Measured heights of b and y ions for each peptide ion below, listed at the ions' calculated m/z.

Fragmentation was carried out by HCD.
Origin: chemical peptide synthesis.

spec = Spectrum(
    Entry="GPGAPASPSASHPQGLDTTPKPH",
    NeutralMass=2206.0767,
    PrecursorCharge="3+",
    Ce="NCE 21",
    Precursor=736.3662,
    mzs=np.array([1190.616, 1027.009, 1017.475, 977.984, 965.505, 962.979, 914.453, 878.934, 865.411, 835.418, 795.400, 764.363, 680.373, 595.812, 538.262, 509.241, 478.277, 451.230, 380.193, 283.140, 253.130, 212.103, 155.081]),
    intensities=np.array([1, 4, 2, 4, 1, 100, 3, 5, 1, 8, 1, 3, 2, 5, 3, 1, 1, 2, 1, 47, 5, 3, 1]),
    label=["y11", "y21(2+)", "b12", "b21(2+)", "y9", "y19(2+)", "y18(2+)", "y17(2+)", "b19(2+)", "y16(2+)", "y7", "b17(2+)", "y6", "y11(2+)", "b7", "b12(2+)", "y4", "b6", "b5", "b4", "y2", "b3", "b2"]
)

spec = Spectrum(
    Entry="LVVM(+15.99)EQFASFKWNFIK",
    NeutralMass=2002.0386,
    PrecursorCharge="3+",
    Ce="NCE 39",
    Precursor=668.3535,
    mzs=np.array([1544.790, 1415.747, 1287.688, 1140.620, 1069.583, 982.551, 863.433, 846.416, 835.482, 716.365, 708.377, 707.388, 644.348, 570.814, 535.295, 521.308, 418.245, 407.265, 312.228, 261.158, 260.197, 213.160, 147.113]),
    intensities=np.array([7, 6, 23, 29, 26, 14, 4, 8, 31, 4, 24, 50, 11, 5, 5, 29, 4, 19, 10, 6, 31, 100, 64]),
    label=["y12", "y11", "y10", "y9", "y8", "y7", "b7", "y13(2+)", "y6", "b6", "y11(2+)", "y5", "y10(2+)", "y9(2+)", "y8(2+)", "y4", "y6(2+)", "y3", "b3", "y4(2+)", "y2", "b2", "y1"]
)

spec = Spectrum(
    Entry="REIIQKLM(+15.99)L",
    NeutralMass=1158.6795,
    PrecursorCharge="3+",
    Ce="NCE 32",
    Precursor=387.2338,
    mzs=np.array([768.473, 648.375, 640.378, 520.316, 512.319, 502.296, 441.282, 399.235, 392.221, 286.151, 279.137, 132.102]),
    intensities=np.array([6, 8, 18, 10, 21, 2, 12, 100, 4, 64, 11, 26]),
    label=["b6", "y5", "b5", "y4", "b4", "y8(2+)", "b7(2+)", "b3", "y3", "b2", "y2", "y1"]
)

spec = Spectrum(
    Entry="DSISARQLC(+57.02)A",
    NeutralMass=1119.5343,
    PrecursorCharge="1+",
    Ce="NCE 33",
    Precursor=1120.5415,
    mzs=np.array([1031.494, 1005.515, 918.483, 871.463, 805.398, 758.379, 718.366, 647.329, 630.321, 491.228, 474.219, 403.182, 363.170, 316.150, 250.086, 203.066]),
    intensities=np.array([6, 100, 3, 5, 3, 5, 6, 7, 42, 5, 3, 9, 3, 4, 9, 2]),
    label=["b9", "y9", "y8", "b8", "y7", "b7", "y6", "y5", "b6", "y4", "b5", "b4", "y3", "b3", "y2", "b2"]
)

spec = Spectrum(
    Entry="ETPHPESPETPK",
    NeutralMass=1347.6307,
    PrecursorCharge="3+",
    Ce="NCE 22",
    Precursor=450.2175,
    mzs=np.array([884.436, 875.389, 787.383, 658.341, 610.301, 571.309, 559.777, 511.251, 474.256, 465.209, 442.722, 345.213, 329.674, 328.150, 286.158, 244.166, 231.098, 173.110, 147.113]),
    intensities=np.array([24, 1, 1, 8, 2, 43, 100, 12, 9, 1, 12, 9, 7, 1, 56, 6, 3, 1, 2]),
    label=["y8", "b8", "y7", "y6", "y11(2+)", "y5", "y10(2+)", "y9(2+)", "y4", "b4", "y8(2+)", "y3", "y6(2+)", "b3", "y5(2+)", "y2", "b2", "y3(2+)", "y1"]
)

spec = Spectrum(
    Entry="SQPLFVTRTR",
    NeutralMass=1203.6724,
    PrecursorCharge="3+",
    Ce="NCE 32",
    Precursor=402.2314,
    mzs=np.array([892.536, 779.452, 632.384, 533.315, 495.298, 446.772, 432.268, 390.230, 316.696, 276.167, 267.161, 216.098, 175.119]),
    intensities=np.array([2, 7, 4, 4, 100, 23, 1, 19, 3, 2, 1, 16, 14]),
    label=["y7", "y6", "y5", "y4", "y8(2+)", "y7(2+)", "y3", "y6(2+)", "y5(2+)", "y2", "y4(2+)", "b2", "y1"]
)

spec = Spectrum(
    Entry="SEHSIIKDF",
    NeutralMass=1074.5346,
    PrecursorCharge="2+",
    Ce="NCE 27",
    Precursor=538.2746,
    mzs=np.array([910.463, 859.467, 795.436, 722.408, 667.341, 635.376, 554.257, 522.292, 494.759, 455.735, 441.173, 430.237, 409.208, 398.222, 354.141, 281.113, 217.082, 166.086]),
    intensities=np.array([11, 15, 10, 34, 40, 9, 27, 15, 9, 85, 16, 100, 32, 4, 28, 40, 24, 32]),
    label=["b8", "y7", "b7", "y6", "b6", "y5", "b5", "y4", "y8(2+)", "b8(2+)", "b4", "y7(2+)", "y3", "b7(2+)", "b3", "y2", "b2", "y1"]
)

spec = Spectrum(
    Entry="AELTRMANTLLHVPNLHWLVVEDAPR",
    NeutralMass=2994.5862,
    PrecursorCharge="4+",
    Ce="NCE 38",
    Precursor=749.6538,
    mzs=np.array([1545.817, 1450.783, 1351.715, 1334.722, 1221.637, 1214.656, 1101.572, 1084.579, 988.488, 898.499, 887.985, 887.440, 831.443, 785.415, 774.422, 773.412, 773.397, 765.418, 725.895, 686.347, 676.361, 587.278, 571.320, 494.748, 484.266, 458.236, 343.209, 314.171, 272.172, 201.087, 175.119, 172.108]),
    intensities=np.array([15, 17, 9, 9, 20, 71, 32, 55, 37, 82, 28, 23, 32, 67, 11, 20, 20, 8, 41, 71, 48, 23, 11, 14, 17, 33, 100, 10, 36, 21, 58, 9]),
    label=["y13", "b13", "b12", "y11", "y10", "b11", "b10", "y9", "b9", "y8", "b16(2+)", "b8", "b15(2+)", "y7", "b14(2+)", "y13(2+)", "b7", "y20(3+)", "b13(2+)", "y6", "b12(2+)", "y5", "b5", "b9(2+)", "b13(3+)", "y4", "y3", "b3", "y2", "b2", "y1", "y3(2+)"]
)

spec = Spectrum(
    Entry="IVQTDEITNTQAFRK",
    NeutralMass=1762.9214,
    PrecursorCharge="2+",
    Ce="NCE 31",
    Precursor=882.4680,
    mzs=np.array([1551.776, 1423.718, 1322.670, 1207.643, 1078.600, 965.516, 864.469, 825.926, 776.392, 750.426, 712.362, 686.336, 649.378, 557.293, 521.319, 450.282, 341.218, 303.214, 213.160, 147.113]),
    intensities=np.array([34, 66, 46, 39, 37, 100, 42, 27, 61, 17, 14, 16, 8, 9, 20, 11, 38, 8, 29, 11]),
    label=["y13", "y12", "y11", "y10", "y9", "y8", "y7", "y14(2+)", "y13(2+)", "y6", "y12(2+)", "b6", "y5", "b5", "y4", "y3", "b3", "y2", "b2", "y1"]
)